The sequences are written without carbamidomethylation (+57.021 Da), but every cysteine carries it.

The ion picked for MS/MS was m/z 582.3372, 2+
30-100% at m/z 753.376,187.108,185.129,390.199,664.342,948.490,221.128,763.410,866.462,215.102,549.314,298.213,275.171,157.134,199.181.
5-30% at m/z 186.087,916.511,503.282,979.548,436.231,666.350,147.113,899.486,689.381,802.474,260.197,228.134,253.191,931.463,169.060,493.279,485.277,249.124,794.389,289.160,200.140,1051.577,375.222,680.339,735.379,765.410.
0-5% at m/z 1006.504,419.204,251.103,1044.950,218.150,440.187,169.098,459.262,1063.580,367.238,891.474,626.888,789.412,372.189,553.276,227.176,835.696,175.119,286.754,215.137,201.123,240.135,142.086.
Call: IALISYIDGAK (0.99)
Elemental formula: C54H90N12O16
Monoisotopic mass: 1162.6598 Da
Measured neutral mass: 1162.660 Da
Order not fixed by the main ion series: I1-A2
Identified fragments:
y1 147.113
a2 157.134
b2 185.129
int. LI-CO 199.181
y2-H2O 200.140
y2-NH3 201.123
y2 218.150
int. LI 227.176
int. SY 251.103
y3 275.171
b3 298.213
y4-H2O 372.189
y4 390.199
y5-H2O 485.277
y5 503.282
y6 666.350
y7 753.376
y8 866.462
y9 979.548
Further peaks fit a co-eluting peptide: DVGQVDIFGGR (2+), giving y1 175.119, b2 215.102, y3 289.160, y4 436.231, y5 549.314, y6 664.342, y7 763.410, y8 891.474, y9 948.490

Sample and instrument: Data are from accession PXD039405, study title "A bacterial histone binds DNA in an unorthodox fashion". Conditions of this sample: organism: Bdellovibrio bacteriovorus; material: cells; extract: whole cell extract; method: Q Exactive, HCD, 120 min gradient. The sample was digested using trypsin. For these spectra the fragmentation method was HCD.